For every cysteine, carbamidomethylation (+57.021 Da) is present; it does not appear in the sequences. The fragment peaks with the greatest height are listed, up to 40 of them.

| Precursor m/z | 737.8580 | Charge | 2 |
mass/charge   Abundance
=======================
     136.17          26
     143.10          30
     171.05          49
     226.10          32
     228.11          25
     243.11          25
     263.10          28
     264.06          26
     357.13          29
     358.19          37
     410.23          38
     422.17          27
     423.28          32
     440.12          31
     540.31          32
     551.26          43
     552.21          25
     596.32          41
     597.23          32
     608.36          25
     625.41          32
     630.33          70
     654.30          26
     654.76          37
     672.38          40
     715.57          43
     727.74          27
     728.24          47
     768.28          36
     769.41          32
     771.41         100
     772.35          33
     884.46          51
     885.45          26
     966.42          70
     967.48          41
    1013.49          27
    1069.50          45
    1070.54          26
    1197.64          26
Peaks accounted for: 608.36 (y(5)); 771.41 (y(6) +Y); 884.46 (y(7) +I); 1069.50 (y(9) +GQ); 1197.64 (y(10) +Q); 772.35 (y(6) iso1); 885.45 (y(7) iso1); 1070.54 (y(9) iso1)
Ranking:
  YNQGQIYFATNR [90%]
Formula: C66H95N19O20; Precursor error: +0.9 ppm; Bond coverage: 5 of 11; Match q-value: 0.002; Protein's organism: Trichodesmium erythraeum; Measured neutral mass: 1473.701 Da; Order not fixed by the main ion series: Y1-N2, G4-Q5, F8-R12

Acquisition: The sample material stems from Trichodesmium erythraeum IMS101. Conditions of this sample: strain: IMS101. The proteins were cleaved with trypsin. Acquisition was done on Orbitrap Fusion. MS2 resolution: low (0.5 m/z tolerance).